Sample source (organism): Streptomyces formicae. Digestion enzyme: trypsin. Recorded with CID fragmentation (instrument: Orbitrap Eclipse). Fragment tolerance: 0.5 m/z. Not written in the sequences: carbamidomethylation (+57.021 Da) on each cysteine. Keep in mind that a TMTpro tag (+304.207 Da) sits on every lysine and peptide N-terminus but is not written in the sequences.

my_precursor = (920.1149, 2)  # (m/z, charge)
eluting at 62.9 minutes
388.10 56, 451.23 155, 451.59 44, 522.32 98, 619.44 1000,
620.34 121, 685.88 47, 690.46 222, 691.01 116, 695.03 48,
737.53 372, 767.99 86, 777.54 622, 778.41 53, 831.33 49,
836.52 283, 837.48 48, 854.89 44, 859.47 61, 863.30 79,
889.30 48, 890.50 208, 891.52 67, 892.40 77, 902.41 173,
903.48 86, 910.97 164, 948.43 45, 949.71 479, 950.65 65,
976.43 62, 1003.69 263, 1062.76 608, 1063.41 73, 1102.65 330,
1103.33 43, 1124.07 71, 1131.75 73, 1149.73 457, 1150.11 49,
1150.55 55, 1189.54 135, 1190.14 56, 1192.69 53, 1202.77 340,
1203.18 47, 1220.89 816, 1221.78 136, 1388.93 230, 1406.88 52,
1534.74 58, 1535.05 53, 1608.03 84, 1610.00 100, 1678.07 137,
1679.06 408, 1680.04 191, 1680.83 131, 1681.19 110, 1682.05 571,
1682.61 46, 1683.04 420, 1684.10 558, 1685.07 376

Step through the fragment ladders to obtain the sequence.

Precursor at m/z 920.1149 and 2+, hence neutral mass 1838.215 Da.

Here is the y series, read from the C-terminus and starting from water plus a proton (19.018):
y1 451.23: +432.21 = K(+304.21)
y2 522.32: +71.09 = A
y3 619.44: +97.12 = P
y4 690.46: +71.02 = A
y5 777.54: +87.08 = S
y6 890.50: +112.96 = L/I
y7 1003.69: +113.19 = L/I
y8 1102.65: +98.96 = V
Difference between MH+ and the last y ion: 736.57 = K(+304.21) with the terminal +304.21

The b series is read from the N-terminus and starts from a proton (1.007):
b1 737.53: +736.52 = K(+304.21) with the terminal +304.21
b2 836.52: +98.99 = V
b3 949.71: +113.19 = L/I
b4 1062.76: +113.05 = L/I
b5 1149.73: +86.97 = S
b6 1220.89: +71.16 = A
b8 1388.93: +168.04 = a gap that may be A + P (this step gives no order)
From the final b ion to the full peptide (MH+, water subtracted): 432.28 = K(+304.21)

Match = KVLISAPAK, mass (calc.) = 1838.217 Da. The steps do not tell L from I, so the letters chosen there are not shown by the ladders.

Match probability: 0.99
Ions assigned: 451.23 = y1; 522.32 = y2; 619.44 = y3; 620.34 = y3 M+1; 690.46 = y4; 695.03 = b8++; 737.53 = b1; 777.54 = y5; 778.41 = y5 M+1; 836.52 = b2; 837.48 = b2 M+1; 890.50 = y6; 891.52 = y6 M+1; 910.97 = prec-H2O++; 949.71 = b3; 950.65 = b3 M+1; 1003.69 = y7; 1062.76 = b4; 1102.65 = y8; 1131.75 = b5-H2O; 1149.73 = b5; 1202.77 = b6-H2O; 1220.89 = b6; 1221.78 = b6 M+1; 1388.93 = b8